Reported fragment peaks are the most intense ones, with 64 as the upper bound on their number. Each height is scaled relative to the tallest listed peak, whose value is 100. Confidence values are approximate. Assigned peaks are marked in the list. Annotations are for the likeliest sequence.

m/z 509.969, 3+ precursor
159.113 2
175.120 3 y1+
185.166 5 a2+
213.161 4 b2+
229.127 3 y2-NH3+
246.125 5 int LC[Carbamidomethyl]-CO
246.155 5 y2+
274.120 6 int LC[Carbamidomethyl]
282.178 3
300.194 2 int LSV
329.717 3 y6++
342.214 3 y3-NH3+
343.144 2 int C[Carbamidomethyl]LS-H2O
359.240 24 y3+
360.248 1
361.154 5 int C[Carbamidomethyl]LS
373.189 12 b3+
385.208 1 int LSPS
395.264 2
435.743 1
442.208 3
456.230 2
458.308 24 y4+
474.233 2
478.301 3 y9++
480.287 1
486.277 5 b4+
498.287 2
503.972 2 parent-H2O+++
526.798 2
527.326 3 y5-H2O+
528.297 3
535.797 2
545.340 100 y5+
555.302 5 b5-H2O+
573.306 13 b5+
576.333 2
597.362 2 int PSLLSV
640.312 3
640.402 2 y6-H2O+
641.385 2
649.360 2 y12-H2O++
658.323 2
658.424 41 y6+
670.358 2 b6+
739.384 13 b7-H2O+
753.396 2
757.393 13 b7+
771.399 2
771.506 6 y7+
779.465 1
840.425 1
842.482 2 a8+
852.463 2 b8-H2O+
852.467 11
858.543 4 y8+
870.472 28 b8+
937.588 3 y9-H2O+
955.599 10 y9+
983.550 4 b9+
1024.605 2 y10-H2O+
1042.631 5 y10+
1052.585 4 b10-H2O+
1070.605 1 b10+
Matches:
  VLC[Carbamidomethyl]LSPSLLSVLAR (near certain, 99%)
PTMs: carbamidomethylation on C3
Calculated monoisotopic mass: 1526.8854 Da
Matched intensity: 88%
Bond coverage: 12 of 13
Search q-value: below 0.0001
Measured neutral mass: 1526.885 Da
Residues whose order the peaks leave open: V1-L2

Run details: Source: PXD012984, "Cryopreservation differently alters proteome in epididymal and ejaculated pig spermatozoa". In terms of species, the sample is from Sus scrofa domesticus. Sample conditions: material: spermatozoa. The proteins were cleaved with trypsin. Recorded on TripleTOF 5600.